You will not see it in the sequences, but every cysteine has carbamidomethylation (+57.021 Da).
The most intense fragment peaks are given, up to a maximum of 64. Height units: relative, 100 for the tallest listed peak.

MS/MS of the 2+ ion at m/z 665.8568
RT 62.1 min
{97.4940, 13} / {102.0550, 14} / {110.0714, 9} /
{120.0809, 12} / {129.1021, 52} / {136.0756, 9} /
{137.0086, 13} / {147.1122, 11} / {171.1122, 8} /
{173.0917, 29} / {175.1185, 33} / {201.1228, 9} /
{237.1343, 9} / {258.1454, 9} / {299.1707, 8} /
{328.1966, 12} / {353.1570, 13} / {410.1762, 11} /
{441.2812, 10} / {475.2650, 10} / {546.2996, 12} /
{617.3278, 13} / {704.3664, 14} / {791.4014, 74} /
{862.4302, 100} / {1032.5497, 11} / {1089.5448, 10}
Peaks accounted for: 175.1185 is y1 +R, 475.2650 is y4 +TAQ, 546.2996 is y5 +A, 617.3278 is y6 +A, 704.3664 is y7 +S, 791.4014 is y8 +S, 862.4302 is y9 +A, 1032.5497 is y11 +GL, 1089.5448 is y12 +G, 171.1122 is b2 +LG, 299.1707 is b4 +AG, 173.0917 is internal AT
Best candidate: LGAGGLASSAATAQR
Posterior probability: 0.99
Share of listed intensity explained: 61%
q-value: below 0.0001
Protein's organism: Macaca mulatta

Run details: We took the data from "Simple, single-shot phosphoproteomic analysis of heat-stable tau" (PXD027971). The study's record names Macaca mulatta and Rattus norvegicus. Heat-stable (boiled, high salt, beta-mercaptoethanol) brain lysate; DTT or TCEP reduction, iodoacetamide alkylation, trypsin digestion, C18 desalting; total or TiO2-enriched phosphopeptides; nanoAcquity C18 140 min gradient, Q Exactive Plus, top-20 DDA HCD. The sample: material: dorsolateral prefrontal cortex; time: 28.6 years of age; age group: aged; extract: heat-stable fraction, total lysate (unenriched). The digesting enzyme was trypsin.